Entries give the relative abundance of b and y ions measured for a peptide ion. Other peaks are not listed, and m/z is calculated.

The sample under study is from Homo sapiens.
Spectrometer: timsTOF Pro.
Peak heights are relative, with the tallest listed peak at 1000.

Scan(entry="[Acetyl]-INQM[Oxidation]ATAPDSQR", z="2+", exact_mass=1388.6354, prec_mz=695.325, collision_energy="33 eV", productMz=np.array([390.21, 398.20, 505.24, 545.24, 602.29, 616.28, 673.33, 717.32, 774.37, 845.41, 992.45, 1120.51, 1234.55]), rel_int=np.array([256, 226, 387, 327, 1000, 405, 589, 393, 292, 292, 60, 298, 60]), ann=["y3+", "b3+", "y4+", "b4+", "y5+", "b5+", "y6+", "b6+", "y7+", "y8+", "y9+", "y10+", "y11+"])

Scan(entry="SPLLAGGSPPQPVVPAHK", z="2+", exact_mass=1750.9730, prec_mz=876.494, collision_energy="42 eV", productMz=np.array([284.17, 298.18, 355.21, 411.26, 452.26, 482.30, 539.32, 551.33, 596.34, 650.40, 683.37, 747.45, 780.43, 875.51, 877.48, 972.56, 1005.54, 1069.62, 1156.65, 1201.66, 1213.67, 1270.69, 1300.73, 1341.73, 1567.90]), rel_int=np.array([197, 601, 97, 387, 1000, 515, 118, 244, 302, 146, 487, 318, 128, 67, 276, 220, 74, 673, 116, 139, 100, 195, 102, 111, 23]), ann=["y2+", "b3+", "y3+", "b4+", "y4+", "b5+", "b6+", "y5+", "b7+", "y6+", "b8+", "y7+", "b9+", "y8+", "b10+", "y9+", "b11+", "y10+", "y11+", "b13+", "y12+", "y13+", "b14+", "y14+", "y16+"])

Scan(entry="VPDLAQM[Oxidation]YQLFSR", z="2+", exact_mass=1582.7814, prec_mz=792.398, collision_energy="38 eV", productMz=np.array([262.15, 312.16, 409.22, 425.24, 496.28, 522.30, 624.34, 650.36, 813.43, 960.46, 1088.52, 1159.56, 1175.58, 1272.64, 1387.67, 1484.72]), rel_int=np.array([692, 1000, 252, 371, 413, 539, 280, 301, 175, 490, 448, 280, 70, 70, 273, 210]), ann=["y2+", "b3+", "y3+", "b4+", "b5+", "y4+", "b6+", "y5+", "y6+", "y7+", "y8+", "y9+", "b10+", "y10+", "y11+", "y12+"])

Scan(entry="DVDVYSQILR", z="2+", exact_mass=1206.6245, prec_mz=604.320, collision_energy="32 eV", productMz=np.array([215.10, 288.20, 330.13, 429.20, 529.35, 616.38, 779.44, 878.51, 993.54, 1033.52]), rel_int=np.array([360, 506, 725, 292, 371, 247, 1000, 534, 326, 146]), ann=["b2+", "y2+", "b3+", "b4+", "y4+", "y5+", "y6+", "y7+", "y8+", "b9+"])

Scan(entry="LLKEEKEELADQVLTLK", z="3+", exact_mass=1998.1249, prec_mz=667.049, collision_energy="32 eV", productMz=np.array([227.18, 260.20, 355.27, 361.24, 371.23, 408.74, 435.75, 474.33, 484.31, 500.27, 556.81, 573.40, 592.33, 613.36, 649.85, 693.90, 701.46, 713.87, 741.45, 763.41, 816.48, 819.95, 822.94, 870.47, 886.99, 887.52, 943.53, 999.54, 1000.60, 1112.62, 1129.65, 1183.66]), rel_int=np.array([742, 288, 439, 545, 273, 682, 621, 599, 379, 1000, 614, 462, 508, 99, 508, 424, 182, 614, 386, 515, 742, 811, 515, 439, 924, 182, 250, 159, 492, 258, 167, 220]), ann=["b2+", "y2+", "b3+", "y3+", "b6++", "y7++", "b7++", "y4+", "b4+", "b8++", "b9++", "y5+", "b10++", "b5+", "b11++", "y12++", "y6+", "b12++", "b6+", "b13++", "y7+", "b14++", "y14++", "b15++", "y15++", "y8+", "y16++", "b8+", "y9+", "b9+", "y10+", "b10+"])